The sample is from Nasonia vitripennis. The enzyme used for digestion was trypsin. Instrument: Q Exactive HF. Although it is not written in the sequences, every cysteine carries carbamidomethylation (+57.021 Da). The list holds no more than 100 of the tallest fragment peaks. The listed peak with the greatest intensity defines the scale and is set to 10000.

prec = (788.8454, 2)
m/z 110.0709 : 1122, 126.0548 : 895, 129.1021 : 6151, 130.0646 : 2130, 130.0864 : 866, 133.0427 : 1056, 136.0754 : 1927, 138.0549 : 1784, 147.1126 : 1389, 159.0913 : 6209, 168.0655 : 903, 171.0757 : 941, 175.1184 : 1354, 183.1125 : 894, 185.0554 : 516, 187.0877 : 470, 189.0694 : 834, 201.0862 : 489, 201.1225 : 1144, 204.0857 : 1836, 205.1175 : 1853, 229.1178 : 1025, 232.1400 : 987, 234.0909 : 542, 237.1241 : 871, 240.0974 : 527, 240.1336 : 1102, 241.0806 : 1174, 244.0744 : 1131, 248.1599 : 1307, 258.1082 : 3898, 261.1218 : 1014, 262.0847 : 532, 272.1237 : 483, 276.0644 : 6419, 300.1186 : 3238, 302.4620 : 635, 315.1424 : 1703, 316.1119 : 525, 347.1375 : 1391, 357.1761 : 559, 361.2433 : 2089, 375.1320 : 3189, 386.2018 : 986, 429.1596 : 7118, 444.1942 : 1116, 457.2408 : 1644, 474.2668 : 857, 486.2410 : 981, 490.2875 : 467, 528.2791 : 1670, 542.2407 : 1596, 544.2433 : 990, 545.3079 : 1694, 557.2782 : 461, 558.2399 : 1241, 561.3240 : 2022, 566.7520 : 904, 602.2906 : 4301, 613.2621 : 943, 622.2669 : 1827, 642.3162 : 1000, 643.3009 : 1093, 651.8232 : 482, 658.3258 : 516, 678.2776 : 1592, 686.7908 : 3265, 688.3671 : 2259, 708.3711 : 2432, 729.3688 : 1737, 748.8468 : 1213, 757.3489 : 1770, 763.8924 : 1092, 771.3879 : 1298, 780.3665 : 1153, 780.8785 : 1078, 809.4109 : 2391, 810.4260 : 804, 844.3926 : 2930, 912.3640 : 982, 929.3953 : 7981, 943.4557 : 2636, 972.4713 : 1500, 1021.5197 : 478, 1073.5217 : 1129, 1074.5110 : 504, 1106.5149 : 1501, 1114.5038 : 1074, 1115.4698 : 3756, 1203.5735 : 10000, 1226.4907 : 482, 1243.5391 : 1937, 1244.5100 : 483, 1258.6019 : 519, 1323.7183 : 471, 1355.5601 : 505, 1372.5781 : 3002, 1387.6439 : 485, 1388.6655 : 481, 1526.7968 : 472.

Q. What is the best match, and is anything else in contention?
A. KQEAANDGDWQEVS
Match probability: 99%

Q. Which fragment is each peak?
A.
  159.09 Imm-W
  205.12 y2
  240.13 b2-17
  272.12 int EAA
  357.18 int QEV
  386.20 b3
  457.24 b4
  528.28 b5
  558.24 b10^2
  613.26 b11-18^2
  622.27 b11^2
  642.32 b6
  678.28 b12-17^2
  686.79 b12^2
  757.35 b7
  912.36 b9-17
  929.40 b9
  1115.47 b10
  1226.49 b11-17
  1243.54 b11
  1355.56 b12-17
  1372.58 b12

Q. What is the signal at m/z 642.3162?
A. Identity of m/z 642.3162: b6 - the first 6 residues (KQEAAN), charge 1+.

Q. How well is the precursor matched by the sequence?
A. Theory gives m/z 788.8473; the error is then -2.5 ppm.

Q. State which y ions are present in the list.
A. y2.